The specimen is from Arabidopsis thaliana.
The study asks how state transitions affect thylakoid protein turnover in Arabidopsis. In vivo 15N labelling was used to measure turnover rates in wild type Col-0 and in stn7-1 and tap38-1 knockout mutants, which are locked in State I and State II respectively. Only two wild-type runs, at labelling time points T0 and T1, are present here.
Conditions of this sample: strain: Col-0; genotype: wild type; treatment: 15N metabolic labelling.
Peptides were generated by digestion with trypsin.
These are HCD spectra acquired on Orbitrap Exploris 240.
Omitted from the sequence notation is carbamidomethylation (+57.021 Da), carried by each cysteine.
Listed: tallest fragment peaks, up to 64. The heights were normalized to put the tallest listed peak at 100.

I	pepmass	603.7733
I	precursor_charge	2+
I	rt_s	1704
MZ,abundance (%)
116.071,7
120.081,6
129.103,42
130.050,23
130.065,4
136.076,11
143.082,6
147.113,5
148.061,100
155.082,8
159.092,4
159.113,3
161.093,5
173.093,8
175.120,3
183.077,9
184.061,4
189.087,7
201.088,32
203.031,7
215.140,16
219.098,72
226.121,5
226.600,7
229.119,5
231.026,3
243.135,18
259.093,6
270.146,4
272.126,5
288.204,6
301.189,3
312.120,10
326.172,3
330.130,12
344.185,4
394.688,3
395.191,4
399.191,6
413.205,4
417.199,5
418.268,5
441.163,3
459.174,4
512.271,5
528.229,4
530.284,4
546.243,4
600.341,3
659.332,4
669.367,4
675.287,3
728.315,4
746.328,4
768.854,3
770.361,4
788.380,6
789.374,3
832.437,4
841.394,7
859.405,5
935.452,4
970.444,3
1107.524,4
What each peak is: {"y1": 148.06, "y2": 219.10, "b2": 243.14, "b3": 344.19, "b5": 530.28, "b6": 659.33, "b8": 859.41, "y1-H2O": 130.05, "y2-H2O": 201.09, "y3-H2O": 330.13, "b3-H2O": 326.17, "b4-H2O": 413.21, "b5-H2O": 512.27, "b7-H2O": 770.36, "b8-H2O": 841.39, "b9-H2O": 970.44, "a2": 215.14, "internal TS-CO": 161.09, "internal TS": 189.09, "internal VE": 229.12, "internal EE": 259.09, "internal AEA": 272.13, "internal ETSV": 417.20, "internal EEAE": 459.17}
Peptide: IETSVEEAEAE
Conf.: confident
PTMs: none; Molecular formula: C49H79N11O24; Theoretical neutral mass: 1205.5299 Da; Precursor error: +1.7 ppm; Intensity explained: 60%; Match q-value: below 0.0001; Neutral mass: 1205.532 Da